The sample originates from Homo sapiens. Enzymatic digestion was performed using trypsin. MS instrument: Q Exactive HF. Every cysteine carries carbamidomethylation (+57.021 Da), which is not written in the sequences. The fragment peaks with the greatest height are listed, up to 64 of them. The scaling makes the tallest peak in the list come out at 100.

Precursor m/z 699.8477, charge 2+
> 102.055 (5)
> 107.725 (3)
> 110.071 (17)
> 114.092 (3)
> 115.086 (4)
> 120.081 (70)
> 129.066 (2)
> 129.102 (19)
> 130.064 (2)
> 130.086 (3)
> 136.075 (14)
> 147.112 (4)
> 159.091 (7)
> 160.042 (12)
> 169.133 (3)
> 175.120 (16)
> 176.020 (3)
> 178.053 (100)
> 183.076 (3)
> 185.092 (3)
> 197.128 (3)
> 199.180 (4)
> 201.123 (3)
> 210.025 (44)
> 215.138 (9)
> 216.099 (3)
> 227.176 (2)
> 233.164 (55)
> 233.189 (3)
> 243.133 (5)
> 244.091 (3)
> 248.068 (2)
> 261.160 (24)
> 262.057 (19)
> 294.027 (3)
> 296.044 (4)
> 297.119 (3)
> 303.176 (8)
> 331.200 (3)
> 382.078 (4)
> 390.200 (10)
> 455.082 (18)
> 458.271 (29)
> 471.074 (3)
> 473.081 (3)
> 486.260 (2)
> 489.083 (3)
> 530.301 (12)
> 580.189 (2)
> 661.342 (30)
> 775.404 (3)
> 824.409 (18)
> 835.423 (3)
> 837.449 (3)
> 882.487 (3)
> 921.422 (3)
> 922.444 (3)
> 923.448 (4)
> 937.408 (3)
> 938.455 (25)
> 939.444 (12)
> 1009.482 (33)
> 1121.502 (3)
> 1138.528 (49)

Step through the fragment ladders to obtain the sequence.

Taking the precursor at m/z 699.8477 with its charge of 2+, we get a neutral mass of 1397.681 Da.

y series from the C-terminal end, starting value H2O + H+ (19.018):
y1 175.120: +156.102 = R
y2 303.176: +128.056 = Q
y4 530.301: +227.125 = maybe A + R, or L/I + N, or Q + V; order not shown
y5 661.342: +131.041 = M
y6 824.409: +163.067 = Y
y7 938.455: +114.046 = N
y8 1009.482: +71.027 = A
y9 1138.528: +129.046 = E
Delta mass, final y ion to intact peptide (MH+): 260.16 = maybe F + L/I; order not shown

b series (read from the N-terminus; start 1.007, a proton):
b2 261.160: +260.153 = maybe F + L/I; order not shown
b3 390.200: +129.040 = E

Putting the steps together: (260.153 Da)EANYM(227.125 Da)QR. This is not a full sequence.

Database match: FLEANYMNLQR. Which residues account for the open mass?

FL accounts for the 260.153 gap (calc. 260.152).
NL accounts for the 227.125 gap (calc. 227.127).
The peptide's calculated mass is 1397.676 Da.

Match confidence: very strong
Peak annotations: 102.055 immonium E, 120.081 immonium F, 136.075 immonium Y, 175.120 y1, 215.138 LE-28 internal, 233.164 a2, 243.133 LE internal, 261.160 b2, 303.176 y2, 390.200 b3, 530.301 y4, 661.342 y5, 824.409 y6, 921.422 y7-17, 938.455 y7, 1009.482 y8, 1121.502 y9-17, 1138.528 y9